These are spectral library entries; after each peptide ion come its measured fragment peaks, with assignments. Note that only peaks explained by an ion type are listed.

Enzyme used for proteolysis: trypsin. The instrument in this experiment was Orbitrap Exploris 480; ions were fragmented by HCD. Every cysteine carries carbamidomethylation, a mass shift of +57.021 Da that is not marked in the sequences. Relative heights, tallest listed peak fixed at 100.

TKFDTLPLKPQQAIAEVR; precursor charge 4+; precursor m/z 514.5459
120.081;86 = F immonium,175.119;45 = y1,274.188;33 = y2,474.268;55 = y4,506.283;18 = y9^2+,570.328;28 = y10^2+
575.281;26 = b5-18,587.352;38 = y5,593.293;36 = b5,658.388;22 = y6,675.401;34 = y12^2+,706.380;14 = b6
786.450;12 = y7,1011.559;100 = y9
Estimated confidence: 99%

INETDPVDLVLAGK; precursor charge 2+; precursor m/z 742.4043
129.102;15 = y1-18,147.113;9 = y1,169.133;9 = internal-PV-28,186.123;4 = y2-18,197.128;5 = internal-PV,200.139;12 = a2
204.134;20 = y2,211.108;21 = b2-17,213.087;5 = internal-DP,216.098;15 = internal-NE-28,226.082;11 = internal-NE-18,228.134;68 = b2
244.093;32 = internal-NE,275.172;26 = y3,312.155;24 = internal-DPV,327.129;5 = internal-NET-18,328.186;6 = internal-VDL,329.182;5 = a3
340.149;10 = b3-17,345.140;8 = internal-NET,357.177;25 = b3,388.255;41 = y4,413.203;6 = internal-TDPV,425.239;22 = internal-PVDL
427.181;6 = internal-DPVD,441.196;5 = b4-17,456.282;15 = y9^2+,460.167;9 = internal-NETD,487.323;20 = y5,524.307;24 = internal-PVDLV
573.250;6 = b5,600.407;16 = y6,637.392;16 = internal-PVDLVL,715.434;22 = y7,814.503;8 = y8,911.554;100 = y9
1026.582;33 = y10,1127.630;33 = y11,1238.658;4 = y12-18,1256.671;17 = y12,1370.715;6 = y13
Estimated confidence: 99%

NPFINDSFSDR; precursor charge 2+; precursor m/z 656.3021
120.081;49 = F immonium,158.092;2 = y1-17,175.119;29 = y1,184.108;12 = a2,195.076;11 = b2-17,212.103;18 = b2
217.134;17 = internal-PF-28,230.077;2 = internal-ND,233.165;14 = internal-FI-28,245.129;17 = internal-PF,261.160;3 = internal-FI,290.146;4 = y2
341.161;13 = b3-18,342.144;27 = b3-17,358.213;3 = internal-PFI,359.171;33 = b3,360.152;3 = y3-17,377.178;7 = y3
455.229;3 = b4-17,472.255;3 = b4,524.246;9 = y4,599.280;9 = y10^2+,611.278;45 = y5,647.297;2 = precursor-18^2+
726.305;22 = y6,822.336;5 = y7-18,823.322;12 = y7-17,840.347;100 = y7,935.419;4 = b8,936.408;6 = y8-17
953.431;80 = y8,1100.500;34 = y9,1197.551;2 = y10
Estimated confidence: 99%

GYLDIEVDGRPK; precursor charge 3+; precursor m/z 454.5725
112.087;6 = R-17 immonium,129.102;28 = y1-18,130.086;11 = y1-17,136.076;88 = Y immonium,147.113;20 = y1,193.097;100 = a2
221.092;16 = b2,244.166;5 = y2,342.202;8 = internal-LDI,358.159;8 = internal-DIE,391.712;8 = y7-18^2+,400.716;6 = y7^2+
457.256;5 = y8^2+,457.290;25 = y4,562.807;10 = y10-17^2+,571.312;7 = y10^2+,572.314;84 = y5,671.384;43 = y6
782.410;8 = y7-18,800.425;47 = y7,913.511;10 = y8,1028.536;6 = y9
Estimated confidence: 99%